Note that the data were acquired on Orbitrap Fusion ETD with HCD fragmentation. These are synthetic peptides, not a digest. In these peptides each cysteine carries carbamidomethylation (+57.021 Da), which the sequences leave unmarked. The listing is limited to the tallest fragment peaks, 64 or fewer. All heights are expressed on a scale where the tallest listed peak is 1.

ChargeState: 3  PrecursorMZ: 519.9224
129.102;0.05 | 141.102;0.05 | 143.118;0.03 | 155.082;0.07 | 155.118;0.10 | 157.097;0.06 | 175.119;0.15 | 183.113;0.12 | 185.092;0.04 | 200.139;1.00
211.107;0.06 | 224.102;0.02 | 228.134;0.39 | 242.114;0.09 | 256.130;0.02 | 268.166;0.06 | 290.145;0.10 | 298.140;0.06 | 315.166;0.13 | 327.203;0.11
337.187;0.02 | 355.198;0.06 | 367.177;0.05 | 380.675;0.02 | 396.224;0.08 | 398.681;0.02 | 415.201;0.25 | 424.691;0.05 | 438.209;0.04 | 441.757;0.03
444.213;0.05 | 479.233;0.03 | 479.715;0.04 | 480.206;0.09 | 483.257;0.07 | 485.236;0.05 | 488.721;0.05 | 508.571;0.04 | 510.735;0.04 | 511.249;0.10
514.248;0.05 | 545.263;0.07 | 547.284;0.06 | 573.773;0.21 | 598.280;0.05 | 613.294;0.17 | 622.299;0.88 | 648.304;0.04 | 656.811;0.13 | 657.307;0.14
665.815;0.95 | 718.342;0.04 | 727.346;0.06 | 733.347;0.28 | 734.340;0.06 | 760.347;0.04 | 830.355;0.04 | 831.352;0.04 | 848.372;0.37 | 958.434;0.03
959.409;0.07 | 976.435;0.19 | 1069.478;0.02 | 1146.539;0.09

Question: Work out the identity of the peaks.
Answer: 155.082 internal PG, 157.097 internal SP-CO, 175.119 y1, 185.092 internal SP, 200.139 a2, 211.107 b2-NH3, 224.102 internal SPG-H2O, 228.134 b2, 242.114 internal SPG, 268.166 internal PGL, 290.145 y2, 298.140 b3-NH3, 315.166 b3, 355.198 internal ISPG, 367.177 y6 2+, 396.224 internal PGLQ, 415.201 y11 3+, 424.691 y7 2+, 444.213 y12 3+, 479.715 y8-H2O 2+, 480.206 y8-NH3 2+, 488.721 y8 2+, 511.249 internal PGLQN(deam), 514.248 precursor-NH3 3+, 545.263 y9 2+, 547.284 y4, 573.773 y10 2+, 613.294 y11-H2O 2+, 622.299 y11 2+, 656.811 y12-H2O 2+, 657.307 y12-NH3 2+, 665.815 y12 2+, 733.347 y6, 734.340 y6 isotope, 831.352 y7-NH3, 848.372 y7, 959.409 y8-NH3, 976.435 y8, 1146.539 y10

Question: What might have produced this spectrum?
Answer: NISPGLQN(deam)GEKEDR [0.99]